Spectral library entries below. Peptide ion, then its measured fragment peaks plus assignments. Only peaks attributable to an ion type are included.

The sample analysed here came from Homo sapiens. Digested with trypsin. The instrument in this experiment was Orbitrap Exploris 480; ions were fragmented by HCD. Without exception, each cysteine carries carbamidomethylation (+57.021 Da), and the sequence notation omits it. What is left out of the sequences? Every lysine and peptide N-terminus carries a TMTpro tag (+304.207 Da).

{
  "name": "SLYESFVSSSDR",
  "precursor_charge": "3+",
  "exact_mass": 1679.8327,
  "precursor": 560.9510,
  "ms2": [[112.087, 5, "immonium R-NH3"], [120.081, 100, "immonium F"], [136.076, 73, "immonium Y"], [158.092, 10, "y1-NH3"], [175.119, 46, "y1"], [273.120, 5, "y2-NH3"], [305.215, 40, "intact tag"], [360.152, 4, "y3-NH3"], [392.247, 19, "b1"], [464.210, 9, "y4"], [477.336, 7, "a2"], [487.321, 6, "b2-H2O"], [505.331, 46, "b2"], [533.231, 4, "y5-H2O"], [551.242, 42, "y5"], [640.400, 6, "a3"], [650.310, 22, "y6"], [668.394, 21, "b3"], [797.376, 5, "y7"], [797.438, 11, "b4"], [866.460, 15, "b5-H2O"], [884.408, 6, "y8"], [884.471, 11, "b5"]]
}
Probability: 99%

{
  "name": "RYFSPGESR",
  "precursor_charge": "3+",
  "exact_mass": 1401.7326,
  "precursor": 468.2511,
  "ms2": [[112.087, 37, "immonium R-NH3"], [120.081, 61, "immonium F"], [136.076, 40, "immonium Y"], [157.108, 5, "y1-H2O"], [158.092, 34, "y1-NH3"], [175.119, 74, "y1"], [231.161, 17, "b1++"], [244.141, 5, "y2-H2O"], [245.124, 18, "y2-NH3"], [262.151, 100, "y2"], [273.137, 14, "y5++"], [284.124, 18, "int PGE"], [305.214, 66, "intact tag"], [371.156, 7, "int SPGE"], [448.215, 17, "y4"], [506.780, 12, "b6++"], [528.239, 11, "y5-NH3"], [545.268, 56, "y5"], [571.301, 11, "b7++"], [607.352, 27, "b2-NH3"], [632.299, 22, "y6"], [754.418, 5, "b3-NH3"], [779.369, 16, "y7"], [942.431, 34, "y8"]]
}
Probability: 99%

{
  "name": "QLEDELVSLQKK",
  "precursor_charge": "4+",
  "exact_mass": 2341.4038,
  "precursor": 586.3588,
  "ms2": [[305.215, 15, "intact tag"], [433.273, 10, "b1"], [442.315, 7, "y2++"], [451.320, 100, "y1"], [506.344, 6, "y3++"], [546.358, 8, "b2"], [562.887, 4, "y4++"], [606.403, 10, "y5++"], [655.937, 4, "y6++"], [675.402, 4, "b3"], [790.426, 10, "b4"], [891.476, 2, "a5"], [919.470, 20, "b5"], [1032.555, 5, "b6"]]
}
Probability: 99%

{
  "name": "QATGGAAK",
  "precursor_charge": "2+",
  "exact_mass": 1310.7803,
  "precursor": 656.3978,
  "ms2": [[186.087, 4, "int GGA"], [305.215, 50, "intact tag"], [405.278, 27, "a1"], [433.273, 100, "b1"], [451.320, 59, "y1"], [476.315, 13, "a2"], [504.310, 47, "b2"], [522.357, 38, "y2"], [577.363, 10, "a3"], [593.395, 18, "y3"], [605.358, 28, "b3"], [650.415, 17, "y4"], [662.380, 15, "b4"], [707.438, 43, "y5"], [719.401, 27, "b5"], [762.443, 11, "a6"], [790.438, 49, "b6"], [808.485, 34, "y6"], [833.482, 6, "a7"], [861.474, 32, "b7"], [879.527, 40, "y7"]]
}
Probability: 99%

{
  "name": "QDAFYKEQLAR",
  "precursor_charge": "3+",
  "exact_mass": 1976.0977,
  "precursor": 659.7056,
  "ms2": [[112.087, 14, "immonium R-NH3"], [120.081, 43, "immonium F"], [136.076, 62, "immonium Y"], [158.092, 21, "y1-NH3"], [175.119, 100, "y1"], [229.130, 11, "y2-NH3"], [246.156, 10, "y2"], [305.214, 53, "intact tag"], [359.240, 7, "y3"], [405.278, 9, "a1"], [433.273, 18, "b1"], [487.298, 39, "y4"], [548.300, 55, "b2"], [616.341, 15, "y5"], [619.337, 31, "b3"], [681.391, 9, "b6++"], [715.410, 24, "y9++"], [725.416, 6, "int YKE"], [745.911, 9, "b7++"], [766.405, 28, "b4"], [809.940, 9, "b8++"], [929.466, 12, "b5"], [1048.643, 7, "y6"], [1211.709, 11, "y7"], [1358.776, 7, "y8"], [1429.814, 8, "y9"], [1544.840, 13, "y10"]]
}
Probability: 99%

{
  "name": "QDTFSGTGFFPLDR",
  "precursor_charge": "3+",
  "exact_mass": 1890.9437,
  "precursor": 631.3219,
  "ms2": [[112.087, 2, "immonium R-NH3"], [120.081, 100, "immonium F"], [141.066, 3, "int GT-H2O"], [145.061, 2, "int SG"], [158.092, 3, "y1-NH3"], [159.077, 3, "int GT"], [175.119, 30, "y1"], [183.149, 7, "int PL-CO"], [207.113, 2, "int FS-CO"], [211.144, 4, "int PL"], [217.097, 2, "int FS-H2O"], [229.118, 2, "int LD"], [235.108, 2, "int FS"], [250.645, 5, "y4++"], [273.119, 4, "y2-NH3"], [290.146, 3, "y2"], [305.215, 8, "intact tag"], [326.171, 5, "int PLD"], [386.203, 2, "y3-NH3"], [403.230, 4, "y3"], [405.277, 2, "a1"], [433.273, 15, "b1"], [483.256, 10, "y4-NH3"], [500.283, 32, "y4"], [531.271, 2, "b2-NH3"], [548.300, 29, "b2"], [621.351, 3, "a3"], [647.351, 16, "y5"], [649.348, 31, "b3"], [768.421, 6, "a4"], [778.405, 2, "b4-H2O"], [794.419, 9, "y6"], [796.416, 8, "b4"], [851.441, 15, "y7"], [865.439, 2, "b5-H2O"], [883.449, 3, "b5"], [940.470, 2, "b6"], [952.489, 3, "y8"], [991.499, 2, "y9-H2O"], [1009.510, 6, "y9"], [1078.532, 4, "y10-H2O"], [1096.543, 6, "y10"]]
}
Probability: 99%